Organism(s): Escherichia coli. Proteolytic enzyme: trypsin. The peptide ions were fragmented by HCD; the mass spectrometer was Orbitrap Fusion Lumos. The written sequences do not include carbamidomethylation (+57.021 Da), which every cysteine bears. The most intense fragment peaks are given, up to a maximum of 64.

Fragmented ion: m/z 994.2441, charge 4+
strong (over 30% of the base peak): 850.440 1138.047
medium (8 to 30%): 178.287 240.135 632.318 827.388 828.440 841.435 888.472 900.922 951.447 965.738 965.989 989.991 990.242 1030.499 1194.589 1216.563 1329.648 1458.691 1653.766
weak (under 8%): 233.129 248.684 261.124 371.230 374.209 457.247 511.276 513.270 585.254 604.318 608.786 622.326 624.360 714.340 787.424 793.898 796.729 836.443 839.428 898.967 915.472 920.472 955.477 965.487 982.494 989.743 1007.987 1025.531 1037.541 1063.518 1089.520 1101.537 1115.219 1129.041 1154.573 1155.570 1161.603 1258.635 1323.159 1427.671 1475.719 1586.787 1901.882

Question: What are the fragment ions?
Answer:
233.129: internal-PY-CO
261.124: internal-PY
371.230: internal-IEK
374.209: internal-LPY
511.276: y4
513.270: y8++
585.254: internal-PVSDAD
604.318: a5
608.786: b11++
622.326: internal-PYITF
624.360: y5
632.318: b5
714.340: y12++
787.424: y6
793.898: b14++
796.729: y20+++
827.388: y14++
828.440: b7
839.428: y21+++
841.435: b15-H2O++
850.440: b15++
888.472: y7
898.967: b16++
900.922: y15++
915.472: b8
951.447: y16++
965.487: y33++++
965.738: y33++++ isotope
965.989: y33++++ 2nd isotope
989.743: p-H2O++++
989.991: p-NH3++++
990.242: p-NH3++++ isotope
1007.987: y17++
1025.531: y8
1030.499: b9
1089.520: y18++
1101.537: b10
1129.041: y19-H2O++
1138.047: y19++
1154.573: y9
1194.589: y20++
1216.563: b11
1258.635: y21++
1323.159: y22++
1329.648: b12
1427.671: y12
1458.691: b13
1586.787: b14
1653.766: y14
1901.882: y16

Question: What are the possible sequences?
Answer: DRFNVPVSDADIEKLPYITFPEGSEEHTYLHAQR
Match confidence: 99%